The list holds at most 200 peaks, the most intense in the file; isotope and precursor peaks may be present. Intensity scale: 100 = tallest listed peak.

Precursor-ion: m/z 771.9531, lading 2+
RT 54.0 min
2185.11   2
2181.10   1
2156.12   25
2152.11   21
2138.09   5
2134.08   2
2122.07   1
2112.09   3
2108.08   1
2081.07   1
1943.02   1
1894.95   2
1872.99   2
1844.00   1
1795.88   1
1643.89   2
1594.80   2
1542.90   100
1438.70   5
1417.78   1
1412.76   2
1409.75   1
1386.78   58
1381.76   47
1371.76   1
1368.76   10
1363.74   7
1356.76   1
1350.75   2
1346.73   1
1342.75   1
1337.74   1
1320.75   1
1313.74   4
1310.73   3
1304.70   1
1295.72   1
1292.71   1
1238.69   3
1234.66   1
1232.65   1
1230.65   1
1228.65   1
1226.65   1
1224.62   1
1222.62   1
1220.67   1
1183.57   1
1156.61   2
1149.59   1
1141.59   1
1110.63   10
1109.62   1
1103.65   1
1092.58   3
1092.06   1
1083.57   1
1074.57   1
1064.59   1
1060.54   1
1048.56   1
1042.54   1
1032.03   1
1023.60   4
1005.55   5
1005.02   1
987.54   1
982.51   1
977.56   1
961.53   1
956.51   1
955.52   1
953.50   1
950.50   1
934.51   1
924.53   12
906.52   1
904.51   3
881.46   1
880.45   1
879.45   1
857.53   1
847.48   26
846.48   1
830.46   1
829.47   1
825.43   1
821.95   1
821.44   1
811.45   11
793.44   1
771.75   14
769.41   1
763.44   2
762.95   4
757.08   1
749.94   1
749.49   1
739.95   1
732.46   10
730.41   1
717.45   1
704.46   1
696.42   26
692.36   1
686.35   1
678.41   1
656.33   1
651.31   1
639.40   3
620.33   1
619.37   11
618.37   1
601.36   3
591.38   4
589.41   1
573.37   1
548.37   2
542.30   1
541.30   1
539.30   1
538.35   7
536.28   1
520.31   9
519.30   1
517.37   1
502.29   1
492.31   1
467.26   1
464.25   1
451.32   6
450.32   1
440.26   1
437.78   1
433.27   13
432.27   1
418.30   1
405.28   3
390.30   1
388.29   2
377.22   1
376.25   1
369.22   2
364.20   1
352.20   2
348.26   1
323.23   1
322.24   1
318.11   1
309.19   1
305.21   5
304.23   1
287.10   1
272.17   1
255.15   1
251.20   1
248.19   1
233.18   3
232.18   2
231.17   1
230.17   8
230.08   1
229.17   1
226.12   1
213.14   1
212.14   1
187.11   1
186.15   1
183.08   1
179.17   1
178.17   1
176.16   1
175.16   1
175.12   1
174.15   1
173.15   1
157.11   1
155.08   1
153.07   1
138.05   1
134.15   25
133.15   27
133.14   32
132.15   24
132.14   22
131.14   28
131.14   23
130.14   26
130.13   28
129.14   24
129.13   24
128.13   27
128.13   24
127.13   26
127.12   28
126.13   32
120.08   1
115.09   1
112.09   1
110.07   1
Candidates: {"[TMTpro]-QSVLDGTSK[TMTpro]": 0.99}
Mods: a TMTpro tag on the N-terminus and a TMTpro tag on K9; Formula: C54[13C]14H117N13[15N]4O22; Monoisotopic mass: 1541.8910 Da; Mass error: +0.4 ppm; Intensity explained: 70%; Bonds covered: 8 of 8; Residues whose order the peaks leave open: none
Marked peaks:
mz,ion
126.13,reporter
127.12,reporter
127.13,reporter
128.13,reporter
128.13,reporter
129.13,reporter
129.14,reporter
130.13,reporter
130.14,reporter
131.14,reporter
131.14,reporter
132.14,reporter
132.15,reporter
133.14,reporter
133.15,reporter
134.15,reporter
305.21,cleaved tag
405.28,a1
433.27,b1
451.32,y1
492.31,a2
502.29,b2-H2O
520.31,b2
538.35,y2
591.38,a3
601.36,b3-H2O
619.37,b3
639.40,y3
678.41,y4-H2O
696.42,y4
704.46,a4
732.46,b4
762.95,prec-H2O(2+)
793.44,y5-H2O
811.45,y5
829.47,b5-H2O
830.46,b5-NH3
847.48,b5
904.51,b6
906.52,y6-H2O
924.53,y6
977.56,a7
987.54,b7-H2O
1005.55,b7
1023.60,y7
1064.59,a8
1074.57,b8-H2O
1092.58,b8
1110.63,y8
1542.90,prec
Likely co-fragmented peptide: [TMTpro]-IVAERPGTNSTGPGPMAPPR (3+), giving y1 175.12, y2 272.17, y3 369.22, y4 440.26, b2 517.37, b4 717.45, y9 879.45

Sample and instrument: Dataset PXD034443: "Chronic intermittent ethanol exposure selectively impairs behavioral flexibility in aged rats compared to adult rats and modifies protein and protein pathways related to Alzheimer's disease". The sample was prepared from Rattus norvegicus. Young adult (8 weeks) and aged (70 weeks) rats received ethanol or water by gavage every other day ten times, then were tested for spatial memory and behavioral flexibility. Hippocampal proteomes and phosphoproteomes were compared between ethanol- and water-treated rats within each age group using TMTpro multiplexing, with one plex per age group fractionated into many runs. Protein digestion was performed with trypsin. The instrument in this experiment was Q Exactive HF.